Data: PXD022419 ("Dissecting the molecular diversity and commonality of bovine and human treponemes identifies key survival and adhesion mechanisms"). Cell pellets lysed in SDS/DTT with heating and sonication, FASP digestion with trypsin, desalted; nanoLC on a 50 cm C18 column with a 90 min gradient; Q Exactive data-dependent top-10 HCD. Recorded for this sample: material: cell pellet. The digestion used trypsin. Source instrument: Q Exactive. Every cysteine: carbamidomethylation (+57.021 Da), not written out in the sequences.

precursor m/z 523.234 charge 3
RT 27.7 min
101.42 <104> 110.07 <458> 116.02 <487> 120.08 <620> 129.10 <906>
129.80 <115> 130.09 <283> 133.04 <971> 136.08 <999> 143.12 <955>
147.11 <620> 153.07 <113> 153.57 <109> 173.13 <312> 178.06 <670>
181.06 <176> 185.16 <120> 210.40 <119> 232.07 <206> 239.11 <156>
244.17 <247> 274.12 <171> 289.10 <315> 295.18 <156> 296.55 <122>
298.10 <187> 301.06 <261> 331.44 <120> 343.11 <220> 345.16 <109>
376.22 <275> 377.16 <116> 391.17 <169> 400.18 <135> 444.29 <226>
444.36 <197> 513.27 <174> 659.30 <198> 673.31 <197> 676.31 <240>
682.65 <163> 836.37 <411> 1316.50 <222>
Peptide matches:
- CQACLVYCHTGAK, probability 0.99
PTMs: only the fixed ones
Elemental formula: C64H102N20O20S3
Monoisotopic mass: 1566.6741 Da
Explained intensity: 45%
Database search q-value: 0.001
Neutral mass: 1566.680 Da
Order taken from the database: C1-Q2, A3-V6, T10-A12
Ion assignments: 110.07 -> immonium H; 129.10 -> y1-H2O; 130.09 -> y1-NH3; 133.04 -> a1; 136.08 -> immonium Y; 147.11 -> y1; 289.10 -> b2; 343.11 -> b3-NH3; 345.16 -> internal ACL; 376.22 -> y4; 513.27 -> y5; 673.31 -> y6; 836.37 -> y7